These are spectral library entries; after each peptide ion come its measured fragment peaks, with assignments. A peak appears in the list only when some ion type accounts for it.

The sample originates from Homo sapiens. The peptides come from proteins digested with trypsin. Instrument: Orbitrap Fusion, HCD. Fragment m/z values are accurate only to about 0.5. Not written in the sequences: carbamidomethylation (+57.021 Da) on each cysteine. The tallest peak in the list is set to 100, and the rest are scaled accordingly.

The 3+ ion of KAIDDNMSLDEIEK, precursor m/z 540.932
129.18 18 y1-18
258.25 19 y2-18
276.18 30 y2
313.24 16 b3
389.34 19 y3
417.14 24 y7^2
518.44 20 y4
543.42 15 b10-18^2 or b5
633.44 56 y5
634.34 29 y5 M+1
657.33 76 b6
658.26 30 b6 M+1
746.45 61 y6
747.52 34 y6 M+1
833.46 100 y7
834.48 47 y7 M+1
ID confidence: near certain, 99%